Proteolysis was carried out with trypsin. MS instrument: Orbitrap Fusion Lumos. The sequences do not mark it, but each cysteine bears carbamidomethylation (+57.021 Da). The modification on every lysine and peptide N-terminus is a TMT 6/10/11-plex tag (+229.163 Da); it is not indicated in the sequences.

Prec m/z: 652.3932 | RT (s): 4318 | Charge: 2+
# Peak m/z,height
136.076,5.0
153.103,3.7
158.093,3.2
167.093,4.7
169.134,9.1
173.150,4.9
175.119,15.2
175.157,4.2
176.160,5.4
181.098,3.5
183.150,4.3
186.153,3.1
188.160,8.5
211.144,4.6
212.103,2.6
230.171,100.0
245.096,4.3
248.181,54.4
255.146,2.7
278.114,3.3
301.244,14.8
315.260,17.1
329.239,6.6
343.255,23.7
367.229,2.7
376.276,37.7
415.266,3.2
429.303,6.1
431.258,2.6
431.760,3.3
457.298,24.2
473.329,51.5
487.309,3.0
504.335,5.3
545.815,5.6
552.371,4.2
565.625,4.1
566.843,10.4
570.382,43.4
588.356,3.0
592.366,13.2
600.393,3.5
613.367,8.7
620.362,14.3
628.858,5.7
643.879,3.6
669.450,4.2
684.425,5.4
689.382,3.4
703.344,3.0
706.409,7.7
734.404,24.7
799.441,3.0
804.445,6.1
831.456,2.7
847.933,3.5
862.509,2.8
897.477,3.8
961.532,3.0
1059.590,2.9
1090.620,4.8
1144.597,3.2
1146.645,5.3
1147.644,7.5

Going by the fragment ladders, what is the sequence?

The precursor's neutral mass is 1302.772 Da, given m/z 652.3932 and charge 2+.

The y ions, taken from the C-terminus, build up from water plus a proton (19.018):
y1 376.276: +357.258 = K(+229.16)
y2 473.329: +97.053 = P
y3 570.382: +97.053 = P
y4 684.425: +114.043 = N
y6 961.532: +277.107 = tentatively N + Y, order unknown
Going from the last y ion to the whole peptide (MH+): 342.25 = L/I with the terminal +229.16

From the N-terminus, the b series, with one proton (1.007) as its origin:
b1 343.255: +342.248 = L/I with the terminal +229.16
b2 457.298: +114.043 = N
b3 620.362: +163.064 = Y
b4 734.404: +114.042 = N
b5 831.456: +97.052 = P
Going from the last b ion to the whole peptide (MH+ minus water): 454.31 = tentatively K(+229.16) + P, order unknown

Spectrum assigned to LNYNPPK (calc. 1302.770 Da). The steps do not tell L from I, so the letters chosen there are not shown by the ladders.

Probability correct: 0.99
Fragment assignments: 136.076: imm Y, 212.103: int(NP), 230.171: tag ion, 278.114: int(NY), 315.260: a1, 343.255: b1, 376.276: y1, 429.303: a2, 457.298: b2, 473.329: y2, 552.371: y3-H2O, 570.382: y3, 592.366: a3, 620.362: b3, 643.879: prec-NH3++, 684.425: y4, 706.409: a4, 734.404: b4, 831.456: b5, 961.532: y6